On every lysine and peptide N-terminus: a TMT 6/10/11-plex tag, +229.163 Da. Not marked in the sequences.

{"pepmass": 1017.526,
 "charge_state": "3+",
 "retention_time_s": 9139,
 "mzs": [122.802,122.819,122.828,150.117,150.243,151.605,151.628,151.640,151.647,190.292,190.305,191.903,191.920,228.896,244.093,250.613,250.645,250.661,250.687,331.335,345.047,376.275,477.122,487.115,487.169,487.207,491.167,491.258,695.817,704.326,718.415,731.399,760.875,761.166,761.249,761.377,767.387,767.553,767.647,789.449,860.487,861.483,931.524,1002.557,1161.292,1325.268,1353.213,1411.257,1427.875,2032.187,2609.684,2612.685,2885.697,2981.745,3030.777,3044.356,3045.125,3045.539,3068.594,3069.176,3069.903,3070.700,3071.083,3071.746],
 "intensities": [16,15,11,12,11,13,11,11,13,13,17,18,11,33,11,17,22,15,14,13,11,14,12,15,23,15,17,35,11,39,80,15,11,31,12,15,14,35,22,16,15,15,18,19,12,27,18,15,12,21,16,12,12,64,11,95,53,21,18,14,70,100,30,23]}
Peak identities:
376.275 y1
718.415 y4
731.399 b5
789.449 y5
860.487 y6
861.483 y6 isotope
931.524 y7
1002.557 y8
Call: MADLAMTNSNELLGQMVAAAAPNMK, 90%
Formula: C123[13C]8H222N32[15N]2O40S4

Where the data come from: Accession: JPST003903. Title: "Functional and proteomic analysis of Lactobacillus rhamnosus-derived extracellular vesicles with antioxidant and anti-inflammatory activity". Species: Lacticaseibacillus rhamnosus. The study compares the proteomes of naturally secreted extracellular vesicles (EVs) and artificially generated cell-derived vesicles (CDVs) from a water kefir isolate of Lactobacillus rhamnosus. The vesicle types were also compared in antioxidant and anti-inflammatory cell assays. Six samples were TMT 6-plex labelled and pooled into one LC-MS/MS run. Vesicles lysed in 8 M urea, reduced with DTT, alkylated with iodoacetamide, trypsin digested, C18 desalted, TMT 6-plex labelled and pooled; nano-LC on PepMap C18 50 cm, 180 min gradient, Orbitrap Exploris 480. The sample: strain: BS-Pro-8 (KCTC 15876BP); material: bacterial vesicles (extracellular vesicles and cell-derived vesicles, pooled); method: TMT 6-plex, nano-LC C18, Orbitrap Exploris 480; tmt channels: extracellular vesicles and cell-derived vesicles. The proteins underwent trypsin digestion. The spectra were recorded with HCD fragmentation.